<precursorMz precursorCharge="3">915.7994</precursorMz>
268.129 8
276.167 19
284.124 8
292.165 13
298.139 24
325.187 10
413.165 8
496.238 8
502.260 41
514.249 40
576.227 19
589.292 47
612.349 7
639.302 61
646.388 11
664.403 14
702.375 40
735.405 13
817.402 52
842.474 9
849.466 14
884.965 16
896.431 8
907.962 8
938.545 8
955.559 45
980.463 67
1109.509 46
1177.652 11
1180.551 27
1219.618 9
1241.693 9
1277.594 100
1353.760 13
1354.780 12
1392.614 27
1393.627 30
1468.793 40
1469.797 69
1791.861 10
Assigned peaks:
276.167 y2+
284.124 int. DPA
292.165 b2+
298.139 int. PAE
413.165 int. DPAE
502.260 y4+
514.249 int. PSTLD
576.227 int. PAEYD
589.292 y5+
639.302 y11++
702.375 y6+
817.402 y7+
842.474 b8+
955.559 b9+
980.463 y8+
1109.509 y9+
1180.551 y10+
1277.594 y11+
1392.614 y12+
1393.627 y12+ 13C
1468.793 b14+
1469.797 b14+ 13C
Top hit: YKPAPLATLPSTLDPAEYDLSPETR, very high
Calculated mass: 2744.3909 Da; Precursor mass error: -5.3 ppm; Cleavages seen: 13 of 24; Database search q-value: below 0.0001; Protein's organism: Cricetulus griseus

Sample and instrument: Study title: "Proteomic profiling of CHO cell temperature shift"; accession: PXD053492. This sample is of Cricetulus griseus origin. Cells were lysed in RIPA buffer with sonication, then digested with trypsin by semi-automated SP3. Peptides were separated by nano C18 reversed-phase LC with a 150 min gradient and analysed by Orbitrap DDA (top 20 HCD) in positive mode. Sample conditions: strain: CHO-K1 (monoclonal antibody producing); material: cells; medium: SFM-II; treatment: temperature shift to 31 °C. The protease here was trypsin. Spectra from Orbitrap Eclipse, fragmentation method HCD.